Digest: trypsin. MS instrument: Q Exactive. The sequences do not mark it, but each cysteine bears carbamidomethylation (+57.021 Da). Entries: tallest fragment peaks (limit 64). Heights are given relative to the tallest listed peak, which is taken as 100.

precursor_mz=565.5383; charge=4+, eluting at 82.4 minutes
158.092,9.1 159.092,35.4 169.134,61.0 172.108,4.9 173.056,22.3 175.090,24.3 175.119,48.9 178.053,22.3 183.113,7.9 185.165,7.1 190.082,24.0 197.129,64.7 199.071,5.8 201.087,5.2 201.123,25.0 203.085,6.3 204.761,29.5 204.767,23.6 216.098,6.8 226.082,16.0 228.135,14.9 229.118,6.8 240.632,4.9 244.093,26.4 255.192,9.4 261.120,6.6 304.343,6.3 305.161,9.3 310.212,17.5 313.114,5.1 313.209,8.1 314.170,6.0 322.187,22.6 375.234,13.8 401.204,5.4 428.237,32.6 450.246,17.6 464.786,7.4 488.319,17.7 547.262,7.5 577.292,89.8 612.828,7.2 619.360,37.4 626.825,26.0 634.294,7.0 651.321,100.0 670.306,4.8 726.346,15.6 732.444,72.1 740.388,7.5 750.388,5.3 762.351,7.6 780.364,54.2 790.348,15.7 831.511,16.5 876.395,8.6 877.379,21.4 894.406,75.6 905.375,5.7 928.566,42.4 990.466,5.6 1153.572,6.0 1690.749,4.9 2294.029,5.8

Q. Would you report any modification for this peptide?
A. No, there is none to report.

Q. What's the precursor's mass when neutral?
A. Neutral mass: 2258.124 Da; formula: (m/z − 1.00728) × 4.

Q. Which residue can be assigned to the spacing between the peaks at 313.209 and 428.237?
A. The gap is 115.028, which matches aspartate (D), residue mass 115.027.

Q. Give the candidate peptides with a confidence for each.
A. RRDPELWAEVLNESNQFR (confidence 99%)

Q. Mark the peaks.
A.
m/z 175.119: y1
m/z 322.187: y2
m/z 450.246: y3
m/z 651.321: y5
m/z 780.364: y6
m/z 894.406: y7
m/z 313.209: b2
m/z 428.237: b3
m/z 1153.572: b9
m/z 577.292: b9++
m/z 626.825: b10++
m/z 740.388: b12++
m/z 158.092: y1-NH3
m/z 305.161: y2-NH3
m/z 547.262: y4-NH3
m/z 634.294: y5-NH3
m/z 762.351: y6-H2O
m/z 876.395: y7-H2O
m/z 877.379: y7-NH3
m/z 990.466: y8-NH3
m/z 750.388: b6-NH3
m/z 201.087: int. AE
m/z 201.123: int. EV-CO
m/z 216.098: int. NE-CO
m/z 226.082: int. NE-H2O
m/z 228.135: int. LN
m/z 229.118: int. EV
m/z 244.093: int. NE
m/z 726.346: int. PELWAE
m/z 159.092: imm. W

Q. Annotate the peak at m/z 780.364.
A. m/z 780.364, ion y6, the last 6 residues (ESNQFR), charge 1+.